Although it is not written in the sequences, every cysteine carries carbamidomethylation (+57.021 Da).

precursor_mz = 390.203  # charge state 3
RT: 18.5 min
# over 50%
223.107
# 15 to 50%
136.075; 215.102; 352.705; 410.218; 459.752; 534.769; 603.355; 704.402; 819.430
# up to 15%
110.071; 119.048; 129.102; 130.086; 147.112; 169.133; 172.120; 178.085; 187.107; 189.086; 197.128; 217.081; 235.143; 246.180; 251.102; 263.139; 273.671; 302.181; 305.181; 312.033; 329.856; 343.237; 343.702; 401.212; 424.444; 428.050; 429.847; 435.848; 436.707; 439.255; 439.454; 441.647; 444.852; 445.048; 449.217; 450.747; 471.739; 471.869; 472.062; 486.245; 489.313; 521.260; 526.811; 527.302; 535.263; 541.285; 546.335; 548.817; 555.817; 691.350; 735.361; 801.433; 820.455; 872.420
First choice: SYVDTGGVSRK
Estimated probability: 99%
Modified residues: none | Theoretical neutral mass: 1167.5884 Da | Backbone bonds with an ion: 8 of 10 | Species: Homo sapiens | Neutral mass: 1167.587 Da | Order not shown by the fragments: V8-R10
Marked peaks:
- 129.102: y_1-H2O
- 130.086: y_1-NH3
- 136.075: imm Y
- 147.112: y_1
- 187.107: int(VS)
- 189.086: int(DT-CO)
- 215.102: int(VD)
- 217.081: int(DT)
- 223.107: a_2
- 235.143: int(YV-CO)
- 251.102: b_2
- 263.139: int(YV)
- 273.671: y_5++
- 302.181: y_6++
- 343.702: y_7-H2O++
- 352.705: y_7++
- 401.212: y_8-H2O++
- 410.218: y_8++
- 450.747: y_9-H2O++
- 459.752: y_9++
- 489.313: y_4
- 541.285: y_10++
- 546.335: y_5
- 603.355: y_6
- 704.402: y_7
- 819.430: y_8

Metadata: Origin (species): Homo sapiens. Proteins were cut into peptides with trypsin. Tandem mass spectra were obtained by HCD.